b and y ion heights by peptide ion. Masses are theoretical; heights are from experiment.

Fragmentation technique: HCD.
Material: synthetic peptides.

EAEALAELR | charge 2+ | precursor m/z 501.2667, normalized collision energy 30
1) 175.119|9 y1
2) 201.087|33 b2
3) 288.203|28 y2
4) 301.187|4 y5++
5) 330.130|8 b3
6) 401.167|4 b4
7) 417.246|26 y3
8) 488.283|100 y4
9) 601.367|56 y5
10) 672.404|43 y6
11) 801.446|25 y7
12) 872.484|3 y8

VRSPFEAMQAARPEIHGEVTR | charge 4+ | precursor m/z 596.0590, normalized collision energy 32
1) 175.119|17 y1
2) 256.177|8 b2
3) 343.209|8 b3
4) 349.683|46 y6++
5) 358.690|8 b6++
6) 375.235|17 y3
7) 394.208|21 b7++
8) 406.225|29 y7++
9) 488.595|8 y13+++
10) 504.278|8 y4
11) 519.272|8 y9++
12) 532.275|17 y14+++
13) 555.955|8 y15+++
14) 561.299|100 y5
15) 587.330|29 b5
16) 597.323|4 y10++
17) 607.646|12 b16+++
18) 626.653|4 b17+++
19) 632.841|25 y11++
20) 668.360|79 y12++
21) 669.667|4 b18+++
22) 680.342|4 y18+++
23) 698.358|21 y6
24) 716.373|54 b6
25) 732.389|100 y13++
26) 785.893|100 b14++
27) 787.410|75 b7
28) 797.910|46 y14++
29) 833.428|29 y15++
30) 842.435|50 b15++
31) 897.949|12 y16++
32) 918.450|21 b8
33) 971.484|4 y17++
34) 1037.537|8 y9

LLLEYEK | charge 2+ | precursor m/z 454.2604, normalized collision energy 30
1) 147.113|13 y1
2) 227.175|35 b2
3) 276.155|14 y2
4) 341.176|1 y5++
5) 439.219|38 y3
6) 568.261|22 y4
7) 681.345|100 y5
8) 794.429|31 y6

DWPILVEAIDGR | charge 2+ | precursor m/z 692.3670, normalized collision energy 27
1) 232.140|8 y2
2) 302.114|20 b2
3) 347.167|4 y3
4) 399.166|11 b3
5) 460.251|5 y4
6) 512.250|6 b4
7) 531.289|11 y5
8) 541.814|100 y10++
9) 625.334|6 b5
10) 634.854|2 y11++
11) 660.331|25 y6
12) 724.403|3 b6
13) 759.400|31 y7
14) 872.484|43 y8
15) 985.568|10 y9
16) 1082.620|38 y10

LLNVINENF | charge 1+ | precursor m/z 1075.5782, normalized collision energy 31
1) 166.086|2 y1
2) 227.175|20 b2
3) 280.129|7 y2
4) 341.218|100 b3
5) 409.172|3 y3
6) 440.287|63 b4
7) 523.215|4 y4
8) 553.371|8 b5
9) 667.414|3 b6
10) 796.456|7 b7

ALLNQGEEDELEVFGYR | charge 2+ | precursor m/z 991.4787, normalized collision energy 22
1) 175.119|19 y1
2) 185.128|22 b2
3) 298.213|18 b3
4) 338.182|10 y2
5) 395.204|76 y3
6) 412.255|22 b4
7) 540.314|41 b5
8) 542.272|100 y4
9) 597.336|6 b6
10) 641.341|50 y5
11) 726.378|12 b7
12) 770.383|40 y6
13) 785.855|12 y13++
14) 842.876|63 y14++
15) 855.421|10 b8
16) 883.467|22 y7
17) 899.418|62 y15++
18) 955.960|6 y16++
19) 970.448|10 b9
20) 1012.510|15 y8
21) 1099.490|11 b10
22) 1127.537|29 y9
23) 1212.574|12 b11
24) 1256.579|37 y10
25) 1341.617|17 b12
26) 1385.622|18 y11
27) 1440.685|23 b13
28) 1442.643|77 y12
29) 1570.702|22 y13
30) 1587.754|11 b14
31) 1644.775|2 b15
32) 1684.745|17 y14
33) 1797.829|3 y15
34) 1807.839|5 b16

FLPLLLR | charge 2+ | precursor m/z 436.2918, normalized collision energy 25
1) 261.160|13 b2
2) 288.203|1 y2
3) 306.216|100 y5++
4) 362.758|2 y6++
5) 401.287|9 y3
6) 514.371|7 y4
7) 611.424|83 y5

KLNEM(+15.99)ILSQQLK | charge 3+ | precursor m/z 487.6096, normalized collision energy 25
1) 147.113|3 y1
2) 242.186|2 b2
3) 260.197|2 y2
4) 302.177|4 y5++
5) 316.657|21 b5++
6) 356.229|1 b3
7) 358.719|6 y6++
8) 373.199|3 b6++
9) 388.255|3 y3
10) 429.741|2 b7++
11) 473.257|2 b8++
12) 485.272|8 b4
13) 516.314|6 y4
14) 601.316|1 b10++
15) 603.346|100 y5
16) 632.307|41 b5
17) 716.430|35 y6
18) 745.391|53 b6
19) 829.514|7 y7
20) 858.475|3 b7

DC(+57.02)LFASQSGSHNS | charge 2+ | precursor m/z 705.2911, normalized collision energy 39
1) 106.050|4 y1
2) 220.093|3 y2
3) 276.065|100 b2
4) 357.152|28 y3
5) 389.149|24 b3
6) 444.184|9 y4
7) 501.205|11 y5
8) 588.237|14 y6
9) 716.296|2 y7
10) 803.328|12 y8
11) 874.365|12 y9
12) 1021.433|6 y10

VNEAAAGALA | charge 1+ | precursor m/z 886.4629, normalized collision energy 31
1) 203.139|14 y2
2) 214.119|51 b2
3) 274.176|5 y3
4) 331.198|5 y4
5) 343.161|82 b3
6) 402.235|11 y5
7) 414.198|63 b4
8) 473.272|9 y6
9) 485.235|59 b5
10) 556.273|37 b6
11) 613.294|75 b7
12) 684.331|100 b8
13) 797.415|13 b9

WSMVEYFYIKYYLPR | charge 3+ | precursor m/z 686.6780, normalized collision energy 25
1) 175.119|13 y1
2) 272.172|11 y2
3) 274.119|30 b2
4) 385.256|7 y3
5) 405.159|7 b3
6) 420.242|4 y6++
7) 476.784|4 y7++
8) 504.228|2 b4
9) 548.319|11 y4
10) 558.316|11 y8++
11) 631.850|11 y9++
12) 711.382|22 y5
13) 713.382|35 y10++
14) 777.903|57 y11++
15) 827.437|54 y12++
16) 839.477|13 y6
17) 892.958|100 y13++
18) 936.474|87 y14++
19) 952.561|4 y7
20) 1115.625|4 y8

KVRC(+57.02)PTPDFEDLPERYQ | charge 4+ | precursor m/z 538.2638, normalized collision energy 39
1) 147.076|21 y1
2) 228.171|1 b2
3) 310.140|5 y2
4) 321.181|1 b5++
5) 346.672|43 y5++
6) 371.705|9 b6++
7) 384.272|3 b3
8) 420.231|2 b7++
9) 449.212|6 b11+++
10) 466.241|14 y3
11) 477.745|28 b8++
12) 544.302|2 b4
13) 551.279|17 b9++
14) 595.283|30 y4
15) 615.800|10 b10++
16) 641.355|2 b5
17) 673.314|29 b11++
18) 692.336|100 y5
19) 742.403|12 b6
20) 805.420|2 y6
21) 920.447|1 y7
22) 954.483|8 b8
23) 1345.620|1 b11

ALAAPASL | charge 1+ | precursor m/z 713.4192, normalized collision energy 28
1) 185.128|4 b2
2) 219.134|5 y2
3) 256.166|25 b3
4) 290.171|2 y3
5) 327.203|10 b4
6) 387.224|100 y4
7) 424.255|4 b5
8) 458.261|14 y5
9) 495.293|4 b6
10) 529.298|2 y6
11) 582.325|4 b7

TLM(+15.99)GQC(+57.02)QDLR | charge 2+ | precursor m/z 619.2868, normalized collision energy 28
1) 175.119|12 y1
2) 215.139|27 b2
3) 288.203|41 y2
4) 362.174|11 b3
5) 403.230|11 y3
6) 410.193|2 y6++
7) 419.196|2 b4
8) 512.221|100 y8++
9) 531.289|11 y4
10) 547.254|4 b5
11) 568.763|14 y9++
12) 691.319|36 y5
13) 707.285|1 b6
14) 819.378|10 y6
15) 876.399|85 y7
16) 950.371|4 b8
17) 1023.435|55 y8